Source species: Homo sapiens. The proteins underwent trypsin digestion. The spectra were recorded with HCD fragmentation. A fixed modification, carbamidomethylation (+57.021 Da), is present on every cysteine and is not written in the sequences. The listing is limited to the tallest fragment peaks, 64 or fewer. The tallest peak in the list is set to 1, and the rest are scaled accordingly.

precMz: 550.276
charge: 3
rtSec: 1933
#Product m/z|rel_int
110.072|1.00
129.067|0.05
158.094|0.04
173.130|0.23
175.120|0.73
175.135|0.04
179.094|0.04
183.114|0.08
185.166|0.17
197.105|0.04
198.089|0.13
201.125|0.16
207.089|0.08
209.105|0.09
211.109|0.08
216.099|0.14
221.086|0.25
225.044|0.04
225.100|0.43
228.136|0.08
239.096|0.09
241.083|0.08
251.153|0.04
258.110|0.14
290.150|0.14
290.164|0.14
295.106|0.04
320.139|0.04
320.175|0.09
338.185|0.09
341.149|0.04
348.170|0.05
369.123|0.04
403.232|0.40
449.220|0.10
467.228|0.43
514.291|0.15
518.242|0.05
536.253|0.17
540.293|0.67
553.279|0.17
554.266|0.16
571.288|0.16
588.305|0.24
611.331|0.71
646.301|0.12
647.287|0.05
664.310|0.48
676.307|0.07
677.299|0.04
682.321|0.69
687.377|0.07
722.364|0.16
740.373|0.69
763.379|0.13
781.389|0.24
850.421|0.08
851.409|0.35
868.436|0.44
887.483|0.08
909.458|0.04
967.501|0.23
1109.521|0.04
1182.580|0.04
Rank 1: HSLESQVQEAHLDR
ID confidence: 99%
Molecular formula: C68H109N23O25
Cleavages seen: 12 of 13
Order not shown by the fragments: H1-S2
Interpreted peaks:
  110.072 imm. H
  158.094 y1-NH3
  173.130 int SL-CO
  175.120 y1
  183.114 int SL-H2O
  197.105 a2
  198.089 int SQ-H2O
  201.125 int SL
  207.089 b2-H2O
  209.105 int AH
  216.099 int SQ
  225.100 b2
  228.136 int QV
  251.153 int HL
  258.110 int QE
  290.150 y2
  320.175 b3-H2O
  338.185 b3
  403.232 y3
  449.220 b4-H2O
  467.228 b4
  536.253 b5-H2O
  540.293 y4
  554.266 b5
  611.331 y5
  664.310 b6-H2O
  682.321 b6
  722.364 y6-H2O
  740.373 y6
  763.379 b7-H2O
  781.389 b7
  850.421 y7-H2O
  851.409 y7-NH3
  868.436 y7
  909.458 b8
  967.501 y8
  1109.521 b10